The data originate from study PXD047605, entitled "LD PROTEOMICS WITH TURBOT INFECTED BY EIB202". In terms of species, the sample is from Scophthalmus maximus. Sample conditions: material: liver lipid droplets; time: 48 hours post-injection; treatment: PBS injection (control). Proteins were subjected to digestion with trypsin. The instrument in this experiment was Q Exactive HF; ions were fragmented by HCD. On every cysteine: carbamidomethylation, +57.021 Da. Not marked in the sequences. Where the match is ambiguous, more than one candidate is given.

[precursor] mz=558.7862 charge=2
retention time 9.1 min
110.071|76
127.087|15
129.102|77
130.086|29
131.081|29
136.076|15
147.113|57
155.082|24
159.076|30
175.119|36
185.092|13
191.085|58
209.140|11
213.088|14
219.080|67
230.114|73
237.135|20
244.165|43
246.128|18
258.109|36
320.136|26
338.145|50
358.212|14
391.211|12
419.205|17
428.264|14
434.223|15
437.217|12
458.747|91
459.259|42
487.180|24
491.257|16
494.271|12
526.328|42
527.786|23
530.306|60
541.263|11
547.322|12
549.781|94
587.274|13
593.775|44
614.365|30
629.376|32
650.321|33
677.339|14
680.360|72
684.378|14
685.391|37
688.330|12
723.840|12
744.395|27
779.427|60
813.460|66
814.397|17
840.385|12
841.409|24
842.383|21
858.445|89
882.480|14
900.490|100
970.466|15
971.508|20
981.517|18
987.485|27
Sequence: EAHVFVSAEK
Certainty: 99%
Lower-ranked matches: none
PTMs: none; Formula: C50H77N13O16; Calculated monoisotopic mass: 1115.5611 Da; Bonds covered: 7 of 9; Precursor neutral mass: 1115.558 Da
Ions assigned: [(110.071, "imm. H"), (129.102, "y(1)-H2O"), (130.086, "y(1)-NH3"), (147.113, "y(1)"), (320.136, "b(3)-H2O"), (338.145, "b(3)"), (419.205, "b(4)-H2O"), (434.223, "y(4)"), (437.217, "b(4)"), (458.747, "y(8)^2"), (494.271, "y(9)^2"), (549.781, "prec-H2O^2"), (680.360, "y(6)"), (779.427, "y(7)"), (841.409, "b(8)"), (970.466, "b(9)")]
Apparently also in the isolation window: M[Oxidation]ASGAASVVGPR (2+), giving y(1) 175.119, b(2) 219.080, y(4) 428.264, y(6) 614.365, y(9) 813.460, y(10) 900.490